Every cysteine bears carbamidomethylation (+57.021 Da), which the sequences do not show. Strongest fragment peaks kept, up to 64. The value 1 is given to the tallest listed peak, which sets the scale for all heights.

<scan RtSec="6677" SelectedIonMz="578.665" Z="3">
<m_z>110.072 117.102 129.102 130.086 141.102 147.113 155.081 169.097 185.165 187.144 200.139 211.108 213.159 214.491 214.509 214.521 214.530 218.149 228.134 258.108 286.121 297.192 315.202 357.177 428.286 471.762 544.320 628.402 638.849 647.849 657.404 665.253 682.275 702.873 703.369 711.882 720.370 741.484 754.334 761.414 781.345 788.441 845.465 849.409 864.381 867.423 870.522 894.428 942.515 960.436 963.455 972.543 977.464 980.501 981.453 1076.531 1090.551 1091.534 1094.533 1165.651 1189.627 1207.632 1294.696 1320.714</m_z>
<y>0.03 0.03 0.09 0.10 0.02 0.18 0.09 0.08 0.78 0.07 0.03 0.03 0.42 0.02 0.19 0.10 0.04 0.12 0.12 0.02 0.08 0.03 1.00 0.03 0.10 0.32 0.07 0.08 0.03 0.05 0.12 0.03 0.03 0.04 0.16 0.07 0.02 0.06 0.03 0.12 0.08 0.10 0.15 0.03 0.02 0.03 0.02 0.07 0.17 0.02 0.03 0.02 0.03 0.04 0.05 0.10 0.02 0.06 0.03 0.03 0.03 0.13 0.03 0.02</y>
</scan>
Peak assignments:
| m/z | ion |
|---|---|
| 147.113 | y1 |
| 218.149 | y2 |
| 315.202 | y3 |
| 428.286 | y4 |
| 628.402 | y6 |
| 741.484 | y7 |
| 1294.696 | y12 |
| 647.849 | y12++ |
| 711.882 | y13++ |
| 761.414 | y14++ |
| 213.159 | b2 |
| 1207.632 | b11 |
| 129.102 | y1-H2O |
| 130.086 | y1-NH3 |
| 200.139 | y2-H2O |
| 297.192 | y3-H2O |
| 638.849 | y12-H2O++ |
| 702.873 | y13-H2O++ |
| 703.369 | y13-NH3++ |
| 185.165 | a2 |
| 141.102 | int PA-CO |
| 169.097 | int PA |
| 228.134 | int VQ |
ID: VLVQEASNKITVIPAK with an aluminium ion in place of three protons (+23.958 Da) (unlocalised) (high)
Precursor neutral mass: 1732.973 Da

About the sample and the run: Sample details: organism: microbial mat metagenome (Epsilon- and Gammaproteobacteria); material: filamentous microbial biofilm; setting: shallow-water marine gas vent, about 3 m depth; extract: total protein, Laemmli buffer and urea, in-gel trypsin digest; method: label-free nanoLC-MS/MS, C18, Q Exactive HF, data-dependent acquisition. The sample was digested using trypsin.